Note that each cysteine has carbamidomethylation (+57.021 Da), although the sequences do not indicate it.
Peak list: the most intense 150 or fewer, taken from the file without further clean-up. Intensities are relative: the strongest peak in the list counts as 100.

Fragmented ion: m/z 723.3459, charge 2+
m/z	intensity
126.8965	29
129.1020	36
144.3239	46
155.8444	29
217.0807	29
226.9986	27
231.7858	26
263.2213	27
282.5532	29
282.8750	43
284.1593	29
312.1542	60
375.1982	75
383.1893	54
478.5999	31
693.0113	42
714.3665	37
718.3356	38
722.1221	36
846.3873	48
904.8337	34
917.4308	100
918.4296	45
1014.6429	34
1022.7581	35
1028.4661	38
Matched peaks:
| m/z | ion |
|---|---|
| 375.1982 | y5 |
| 718.3356 | y8 |
| 846.3873 | y9 |
| 917.4308 | y10 |
| 217.0807 | b2 |
| 129.1020 | y1-H2O |
| 1028.4661 | y11-NH3 |
| 312.1542 | b3-H2O |
| 383.1893 | b4-H2O |
| 918.4296 | y10+i |
Proposed sequence: ESLAQAQDIDGGGGK
Probability correct: 0.90
PTMs: none | Molecular formula: C58H96N18O25 | Calculated mass: 1444.6794 Da | Explained intensity: 49% | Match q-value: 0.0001 | Protein match: Ubiquitin-associated protein 1 (UBAP1, A0A671U4E3) | Observed mass: 1444.677 Da

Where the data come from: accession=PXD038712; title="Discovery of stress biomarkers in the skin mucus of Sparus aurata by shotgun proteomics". Species: Sparus aurata. Experimental condition: material: skin mucus; treatment: hypoxia. enzyme=trypsin. For these measurements the instrument was Q Exactive.